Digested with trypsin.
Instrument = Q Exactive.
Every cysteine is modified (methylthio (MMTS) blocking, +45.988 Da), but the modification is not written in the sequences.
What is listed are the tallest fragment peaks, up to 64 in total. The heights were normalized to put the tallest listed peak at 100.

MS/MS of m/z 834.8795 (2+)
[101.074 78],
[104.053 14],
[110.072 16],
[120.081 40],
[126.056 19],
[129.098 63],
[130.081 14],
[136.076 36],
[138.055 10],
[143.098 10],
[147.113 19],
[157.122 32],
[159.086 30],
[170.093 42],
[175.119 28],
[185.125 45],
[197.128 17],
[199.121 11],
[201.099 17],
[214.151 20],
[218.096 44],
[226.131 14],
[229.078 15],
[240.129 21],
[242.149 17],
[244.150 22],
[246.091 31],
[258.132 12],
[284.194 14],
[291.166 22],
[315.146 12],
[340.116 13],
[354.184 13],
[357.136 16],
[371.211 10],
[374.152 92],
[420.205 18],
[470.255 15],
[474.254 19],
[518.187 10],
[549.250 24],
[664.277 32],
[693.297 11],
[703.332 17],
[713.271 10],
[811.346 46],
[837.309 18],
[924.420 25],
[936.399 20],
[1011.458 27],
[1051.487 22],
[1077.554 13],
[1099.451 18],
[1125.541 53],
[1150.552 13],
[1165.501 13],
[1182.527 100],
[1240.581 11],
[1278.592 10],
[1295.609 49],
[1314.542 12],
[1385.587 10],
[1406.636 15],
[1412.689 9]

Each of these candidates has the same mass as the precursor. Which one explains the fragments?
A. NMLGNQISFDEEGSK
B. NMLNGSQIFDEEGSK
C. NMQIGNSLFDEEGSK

Chosen: C (NMQIGNSLFDEEGSK). Counting the matched b and y ions gives 8 for A, 8 for B and 11 for C.

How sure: 99%
Peak annotations: imm(M) = 104.05, imm(F) = 120.08, y1 = 147.11, a2 = 218.10, internal QI = 242.15, b2 = 246.09, y3 = 291.17, b3 = 374.15, y4 = 420.21, y5 = 549.25, y6 = 664.28, y13-H2O²⁺ = 703.33, y7 = 811.35, y9 = 1011.46, y11-NH3 = 1165.50, y11 = 1182.53, y12-NH3 = 1278.59, y12 = 1295.61, y13-NH3 = 1406.64